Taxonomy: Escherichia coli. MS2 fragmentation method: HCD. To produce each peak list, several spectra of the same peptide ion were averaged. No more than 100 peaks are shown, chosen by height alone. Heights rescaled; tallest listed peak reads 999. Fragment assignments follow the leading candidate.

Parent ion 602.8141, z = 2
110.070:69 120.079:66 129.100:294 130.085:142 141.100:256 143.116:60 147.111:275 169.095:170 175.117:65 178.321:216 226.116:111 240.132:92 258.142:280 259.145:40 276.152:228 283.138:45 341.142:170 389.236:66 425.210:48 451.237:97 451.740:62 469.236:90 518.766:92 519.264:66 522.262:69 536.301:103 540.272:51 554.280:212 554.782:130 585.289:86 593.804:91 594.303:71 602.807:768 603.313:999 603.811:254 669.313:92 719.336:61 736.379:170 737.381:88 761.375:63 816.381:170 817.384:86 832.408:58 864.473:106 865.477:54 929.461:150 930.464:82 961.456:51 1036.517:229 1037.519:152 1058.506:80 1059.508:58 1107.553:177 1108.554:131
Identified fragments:
147.11  y1
276.15  y2
389.24  y3
536.30  y4
736.38  y6
864.47  y7
1036.52  y9
518.77  y9++
1107.55  y10
554.28  y10++
169.10  b2
226.12  b3
341.14  b4
469.24  b5
540.27  b6
669.31  b7
816.38  b8
929.46  b9
1058.51  b10
129.10  y1-H2O
130.09  y1-NH3
258.14  y2-H2O
522.26  b6-H2O
141.10  a2
593.80  parent-H2O++
602.81  parent++
120.08  immonium F
259.15  y2-H2O 13C
519.26  y9++ 13C
554.78  y10++ 13C
594.30  parent-H2O++ 13C
603.31  parent++ 13C
603.81  parent++ 13C2
737.38  y6 13C
817.38  b8 13C
865.48  y7 13C
930.46  b9 13C
1037.52  y9 13C
1059.51  b10 13C
1108.55  y10 13C
Candidate sequences:
- PAGDKAEFIEK, confident, 99%
Elemental formula: C54H85N13O18
Explained intensity: 87%
From protein: 6-phosphogluconate dehydrogenase, decarboxylating (gnd, P00350)
Location: 310-320
Taxon: Escherichia coli